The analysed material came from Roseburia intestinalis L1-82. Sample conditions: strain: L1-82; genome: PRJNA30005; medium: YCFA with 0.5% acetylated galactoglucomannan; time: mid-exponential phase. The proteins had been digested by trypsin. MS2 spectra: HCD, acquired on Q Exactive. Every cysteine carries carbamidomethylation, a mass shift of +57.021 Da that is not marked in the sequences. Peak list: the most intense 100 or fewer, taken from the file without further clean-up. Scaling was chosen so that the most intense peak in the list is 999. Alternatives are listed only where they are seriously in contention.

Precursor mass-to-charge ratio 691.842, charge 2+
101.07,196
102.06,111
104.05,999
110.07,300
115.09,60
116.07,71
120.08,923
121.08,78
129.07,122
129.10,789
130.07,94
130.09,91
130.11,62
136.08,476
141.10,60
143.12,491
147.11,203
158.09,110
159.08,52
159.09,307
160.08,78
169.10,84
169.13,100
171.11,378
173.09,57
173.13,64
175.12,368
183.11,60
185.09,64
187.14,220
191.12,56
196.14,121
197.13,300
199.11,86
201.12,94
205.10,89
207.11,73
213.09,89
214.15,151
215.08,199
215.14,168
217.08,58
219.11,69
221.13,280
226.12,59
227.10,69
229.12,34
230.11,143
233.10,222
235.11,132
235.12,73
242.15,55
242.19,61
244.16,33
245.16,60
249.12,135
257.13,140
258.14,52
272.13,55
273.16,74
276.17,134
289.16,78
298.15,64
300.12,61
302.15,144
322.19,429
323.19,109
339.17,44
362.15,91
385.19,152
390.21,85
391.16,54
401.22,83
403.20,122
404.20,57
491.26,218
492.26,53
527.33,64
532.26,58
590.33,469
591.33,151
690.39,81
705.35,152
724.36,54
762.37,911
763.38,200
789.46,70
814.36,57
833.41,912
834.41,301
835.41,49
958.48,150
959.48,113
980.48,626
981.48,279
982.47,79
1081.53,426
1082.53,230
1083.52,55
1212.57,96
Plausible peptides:
1) GLMTFAGDVTTNR (confidence 99%)
PTMs: none
Backbone bonds with an ion: 11 of 12
Protein match: Uncharacterized protein (RIL182_02490, C7GHT0)
Residues: 106-118
Fragment annotation:
  175.12 y1+
  289.16 y2+
  390.21 y3+
  491.26 y4+
  590.33 y5+
  705.35 y6+
  762.37 y7+
  833.41 y8+
  980.48 y9+
  1081.53 y10+
  1212.57 y11+
  171.11 b2+
  302.15 b3+
  403.20 b4+
  158.09 y1-NH3+
  272.13 y2-NH3+
  385.19 b4-H2O+
  532.26 b5-H2O+
  143.12 a2+
  101.07 int(AG-CO)
  129.07 int(AG)
  173.13 int(VT-CO)
  183.11 int(VT-H2O)
  191.12 int(FA-CO)
  201.12 int(VT)
  205.10 int(MT-CO)
  215.08 int(MT-H2O)
  219.11 int(FA)
  221.13 int(TF-CO)
  233.10 int(MT)
  249.12 int(TF)
  391.16 int(FAGD)
  104.05 imm. M
  120.08 imm. F
  121.08 imm. F isotope
  404.20 b4+ isotope
  492.26 y4+ isotope
  591.33 y5+ isotope
  763.38 y7+ isotope
  834.41 y8+ isotope
  835.41 y8+ 2nd isotope
  981.48 y9+ isotope
  1082.53 y10+ isotope
  1083.52 y10+ 2nd isotope